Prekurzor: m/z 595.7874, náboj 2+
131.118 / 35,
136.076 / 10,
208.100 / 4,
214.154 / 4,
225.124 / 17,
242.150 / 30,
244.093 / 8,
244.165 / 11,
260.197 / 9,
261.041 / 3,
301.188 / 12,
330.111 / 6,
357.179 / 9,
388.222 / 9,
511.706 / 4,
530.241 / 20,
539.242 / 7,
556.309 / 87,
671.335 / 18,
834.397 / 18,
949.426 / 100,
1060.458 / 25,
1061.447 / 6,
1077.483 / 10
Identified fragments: 136.076: imm Y, 214.154: a2, 225.124: b2-NH3, 242.150: b2, 244.093: int(QD), 244.165: y2, 301.188: y3, 357.179: b3, 388.222: y4, 530.241: y10-H2O++, 539.242: y10++, 556.309: y6, 671.335: y7, 834.397: y8, 949.426: y9, 1060.458: y10-NH3, 1077.483: y10
Peptide call: IQDYDPASGPK (99%)
Chemical formula: C52H79N13O19
Matched intensity: 86%
Bond coverage: 8 of 10
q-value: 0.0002
From protein: Vacuolar protein sorting-associated protein 13 (RvY_17060-1, A0A1D1W7X1)
Position in protein: 1288-1298
Protein's organism: Ramazzottius varieornatus
Measured neutral mass: 1189.560 Da
Residues the ladder does not order: P6-A7, P10-K11

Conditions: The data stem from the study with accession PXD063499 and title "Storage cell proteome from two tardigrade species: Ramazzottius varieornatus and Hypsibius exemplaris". The study's record names Ramazzottius varieornatus and Hypsibius exemplaris. Conditions of this sample: material: storage cells; treatment: starved 48 h. Proteolysis was carried out with trypsin. For these measurements the instrument was Orbitrap Exploris 480 and fragmentation was done by HCD.